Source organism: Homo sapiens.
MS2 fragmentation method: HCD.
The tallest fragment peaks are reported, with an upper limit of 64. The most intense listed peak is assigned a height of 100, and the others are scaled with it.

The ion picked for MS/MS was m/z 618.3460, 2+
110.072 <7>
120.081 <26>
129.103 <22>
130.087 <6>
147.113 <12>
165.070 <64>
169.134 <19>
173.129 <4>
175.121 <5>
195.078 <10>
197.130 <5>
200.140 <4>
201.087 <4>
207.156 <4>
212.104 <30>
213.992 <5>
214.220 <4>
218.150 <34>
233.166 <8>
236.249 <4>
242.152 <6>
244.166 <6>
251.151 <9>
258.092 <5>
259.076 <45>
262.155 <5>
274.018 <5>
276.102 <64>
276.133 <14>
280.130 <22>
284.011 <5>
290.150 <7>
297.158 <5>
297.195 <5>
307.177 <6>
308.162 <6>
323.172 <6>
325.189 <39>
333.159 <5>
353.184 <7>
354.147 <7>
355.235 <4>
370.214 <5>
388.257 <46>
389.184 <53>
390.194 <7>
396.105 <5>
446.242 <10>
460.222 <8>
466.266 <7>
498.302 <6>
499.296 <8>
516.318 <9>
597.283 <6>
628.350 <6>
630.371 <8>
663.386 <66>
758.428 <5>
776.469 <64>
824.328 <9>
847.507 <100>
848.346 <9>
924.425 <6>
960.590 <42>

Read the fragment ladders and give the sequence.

The precursor, m/z 618.3460 with charge state 2+, has neutral mass 1234.677 Da.

y series (read from the C-terminus; start 19.018, water plus a proton):
y1 147.113: +128.095 = K
y2 218.150: +71.037 = A
y4 388.257: +170.107 = possibly A + V, or G + L/I
y5 516.318: +128.061 = Q
y6 663.386: +147.068 = F
y7 776.469: +113.083 = L/I
y8 847.507: +71.038 = A
y9 960.590: +113.083 = L/I
Step from the final y ion to the whole peptide (MH+): 275.09 = possibly M(+15.99) + Q

b ladder from the N-terminus, baseline proton = 1.007:
b2 276.102: +275.095 = possibly M(+15.99) + Q
b3 389.184: +113.082 = L/I
b4 460.222: +71.038 = A

Sequence with mass gaps: {275.095}LALFQ{170.107}AK. Read L as L or I.

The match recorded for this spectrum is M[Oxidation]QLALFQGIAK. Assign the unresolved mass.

275.095 Da is M[Oxidation]Q, whose residues add up to 275.094.
170.107 Da is GI, whose residues add up to 170.106.
Its calculated mass is 1234.674 Da, and the precursor gives 1234.677.

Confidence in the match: 99%
What each peak is:
m/z 147.113: y1+
m/z 218.150: y2+
m/z 388.257: y4+
m/z 516.318: y5+
m/z 663.386: y6+
m/z 776.469: y7+
m/z 847.507: y8+
m/z 960.590: y9+
m/z 276.102: b2+
m/z 389.184: b3+
m/z 460.222: b4+
m/z 129.103: y1-H2O+
m/z 130.087: y1-NH3+
m/z 200.140: y2-H2O+
m/z 212.104: b2-CH4SO+
m/z 258.092: b2-H2O+
m/z 259.076: b2-NH3+
m/z 325.189: b3-CH4SO+
m/z 242.152: internal QL
m/z 276.133: internal FQ
m/z 333.159: internal FQG
m/z 446.242: internal LFQG
m/z 120.081: Imm-F